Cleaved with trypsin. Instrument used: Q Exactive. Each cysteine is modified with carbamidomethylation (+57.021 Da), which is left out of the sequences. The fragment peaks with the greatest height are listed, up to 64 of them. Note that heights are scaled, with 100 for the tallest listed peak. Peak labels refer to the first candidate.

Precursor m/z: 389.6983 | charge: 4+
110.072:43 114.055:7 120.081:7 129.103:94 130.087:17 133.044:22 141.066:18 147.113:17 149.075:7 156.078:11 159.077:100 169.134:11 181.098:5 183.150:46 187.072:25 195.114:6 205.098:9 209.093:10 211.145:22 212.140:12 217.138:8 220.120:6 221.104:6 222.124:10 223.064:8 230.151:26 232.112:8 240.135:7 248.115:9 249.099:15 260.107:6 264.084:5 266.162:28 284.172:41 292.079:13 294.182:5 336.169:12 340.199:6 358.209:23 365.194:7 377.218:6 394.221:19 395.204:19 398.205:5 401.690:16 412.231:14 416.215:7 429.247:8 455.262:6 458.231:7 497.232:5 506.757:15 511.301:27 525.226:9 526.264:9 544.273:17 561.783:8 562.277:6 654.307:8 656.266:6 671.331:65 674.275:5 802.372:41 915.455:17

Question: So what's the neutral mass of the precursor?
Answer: The value is 1554.764 Da, the product of (m/z − 1.00728) and 4.

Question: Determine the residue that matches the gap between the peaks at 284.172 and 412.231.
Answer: Measured gap 128.059 versus residue mass 128.059: a match to glutamine (Q).

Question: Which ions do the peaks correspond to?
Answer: 147.11 (y1 +K) | 284.17 (y2 +H) | 412.23 (y3 +Q) | 511.30 (y4 +V) | 671.33 (y5 +C) | 336.17 (y5^2+) | 802.37 (y6 +M) | 401.69 (y6^2+) | 915.46 (y7 +L) | 458.23 (y7^2+) | 506.76 (y8^2+ +P) | 187.07 (b2 +DA) | 416.22 (b4 +TK) | 544.27 (b5 +Q) | 129.10 (y1-18) | 130.09 (y1-17) | 266.16 (y2-18) | 394.22 (y3-18) | 395.20 (y3-17) | 654.31 (y5-17) | 562.28 (y9-17^2+) | 398.21 (b4-18) | 526.26 (b5-18) | 159.08 (a2) | 183.15 (int(PL-28)) | 211.15 (int(PL)) | 212.14 (int(TK-18)) | 230.15 (int(TK)) | 232.11 (int(CV-28)) | 260.11 (int(CV)) | 264.08 (int(MC-28)) | 292.08 (int(MC)) | 340.20 (int(TKQ-18)) | 358.21 (int(TKQ)) | 365.19 (int(VQH)) | 429.25 (int(ATKQ)) | 455.26 (int(TKQP)) | 525.23 (int(CVQH)) | 110.07 (immonium H) | 133.04 (immonium C(cam))

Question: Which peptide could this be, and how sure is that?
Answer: DATKQPLMCVQHK
Reliability: 99%